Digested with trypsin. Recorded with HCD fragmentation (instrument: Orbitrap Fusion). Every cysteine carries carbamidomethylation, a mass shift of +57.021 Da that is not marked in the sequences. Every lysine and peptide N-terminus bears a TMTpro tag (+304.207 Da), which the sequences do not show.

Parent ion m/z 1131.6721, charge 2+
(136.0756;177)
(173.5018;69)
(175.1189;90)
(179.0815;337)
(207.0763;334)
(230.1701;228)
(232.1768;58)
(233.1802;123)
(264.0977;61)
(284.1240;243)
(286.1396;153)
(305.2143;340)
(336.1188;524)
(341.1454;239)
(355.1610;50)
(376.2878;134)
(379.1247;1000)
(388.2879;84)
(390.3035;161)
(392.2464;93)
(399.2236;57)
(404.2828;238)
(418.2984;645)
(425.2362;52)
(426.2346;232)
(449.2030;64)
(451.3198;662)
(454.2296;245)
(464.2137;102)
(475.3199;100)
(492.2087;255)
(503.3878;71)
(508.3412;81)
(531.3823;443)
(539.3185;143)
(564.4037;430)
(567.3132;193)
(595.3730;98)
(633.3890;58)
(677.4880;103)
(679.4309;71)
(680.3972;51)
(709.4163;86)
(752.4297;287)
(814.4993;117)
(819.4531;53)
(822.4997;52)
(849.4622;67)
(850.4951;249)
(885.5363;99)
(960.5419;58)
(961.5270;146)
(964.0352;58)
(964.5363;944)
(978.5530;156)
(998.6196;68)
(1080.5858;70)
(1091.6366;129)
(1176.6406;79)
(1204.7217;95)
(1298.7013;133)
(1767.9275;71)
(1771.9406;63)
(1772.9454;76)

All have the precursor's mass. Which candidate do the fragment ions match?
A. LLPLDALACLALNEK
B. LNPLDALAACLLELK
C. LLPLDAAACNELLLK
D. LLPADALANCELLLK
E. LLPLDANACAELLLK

D, which is LLPADALANCELLLK. The counts of b and y ions that match are 3 for A, 3 for B, 6 for C, 8 for D and 5 for E.

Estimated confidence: 0.99
Fragment assignments: {"int PAD": 284.1240, "cleaved tag": 305.2143, "int PADA": 355.1610, "a1": 390.3035, "b1": 418.2984, "y1": 451.3198, "a2": 503.3878, "b2": 531.3823, "y2": 564.4037, "y3": 677.4880, "y9-18^2": 680.3972, "b5": 814.4993, "b6": 885.5363, "b7": 998.6196}